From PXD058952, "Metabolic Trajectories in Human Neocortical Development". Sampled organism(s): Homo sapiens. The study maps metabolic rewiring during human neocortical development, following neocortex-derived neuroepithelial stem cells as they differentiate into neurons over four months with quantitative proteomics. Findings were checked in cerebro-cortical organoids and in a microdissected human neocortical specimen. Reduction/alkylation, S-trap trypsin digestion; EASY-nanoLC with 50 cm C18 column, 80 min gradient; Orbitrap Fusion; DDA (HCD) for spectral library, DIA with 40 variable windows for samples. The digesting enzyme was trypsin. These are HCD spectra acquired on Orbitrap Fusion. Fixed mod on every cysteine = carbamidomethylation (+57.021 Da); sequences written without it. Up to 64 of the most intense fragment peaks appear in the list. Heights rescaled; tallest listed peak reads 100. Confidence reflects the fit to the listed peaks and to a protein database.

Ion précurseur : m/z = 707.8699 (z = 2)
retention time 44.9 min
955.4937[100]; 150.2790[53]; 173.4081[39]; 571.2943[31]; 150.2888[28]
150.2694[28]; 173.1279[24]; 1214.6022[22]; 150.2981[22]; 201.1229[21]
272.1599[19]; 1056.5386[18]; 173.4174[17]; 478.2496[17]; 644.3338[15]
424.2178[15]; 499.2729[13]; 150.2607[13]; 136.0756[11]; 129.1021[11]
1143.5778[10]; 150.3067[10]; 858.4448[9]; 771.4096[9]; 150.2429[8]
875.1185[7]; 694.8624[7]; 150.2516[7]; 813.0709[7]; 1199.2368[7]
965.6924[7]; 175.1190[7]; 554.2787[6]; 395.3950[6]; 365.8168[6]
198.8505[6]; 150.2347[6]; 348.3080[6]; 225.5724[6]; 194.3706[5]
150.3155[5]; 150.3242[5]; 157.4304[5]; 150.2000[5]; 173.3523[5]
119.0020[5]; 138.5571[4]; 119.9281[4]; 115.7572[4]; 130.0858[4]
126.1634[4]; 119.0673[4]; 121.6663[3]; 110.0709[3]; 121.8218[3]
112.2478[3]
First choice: TVASTPSSLPQGNR (very strong, 99%)
Precursor error: +2.9 ppm
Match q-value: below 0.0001
Observed mass: 1413.725 Da
Order not fixed by the main ion series: T1-V2, S8-L9, P10-N13
Fragment assignments:
955.4937[100] (y9); 150.2790[53] (?); 173.4081[39] (?); 571.2943[31] (y5); 150.2888[28] (?)
150.2694[28] (?); 173.1279[24] (a2); 1214.6022[22] (y12); 150.2981[22] (?); 201.1229[21] (b2)
272.1599[19] (b3); 1056.5386[18] (y10); 173.4174[17] (?); 478.2496[17] (y9^2+); 644.3338[15] (?)
424.2178[15] (?); 499.2729[13] (?); 150.2607[13] (?); 136.0756[11] (?); 129.1021[11] (?)
1143.5778[10] (y11); 150.3067[10] (?); 858.4448[9] (y8); 771.4096[9] (y7); 150.2429[8] (?)
875.1185[7] (?); 694.8624[7] (?); 150.2516[7] (?); 813.0709[7] (?); 1199.2368[7] (?)
965.6924[7] (?); 175.1190[7] (y1); 554.2787[6] (?); 395.3950[6] (?); 365.8168[6] (?)
198.8505[6] (?); 150.2347[6] (?); 348.3080[6] (?); 225.5724[6] (?); 194.3706[5] (?)
150.3155[5] (?); 150.3242[5] (?); 157.4304[5] (?); 150.2000[5] (?); 173.3523[5] (?)
119.0020[5] (?); 138.5571[4] (?); 119.9281[4] (?); 115.7572[4] (?); 130.0858[4] (?)
126.1634[4] (?); 119.0673[4] (?); 121.6663[3] (?); 110.0709[3] (?); 121.8218[3] (?)
112.2478[3] (?)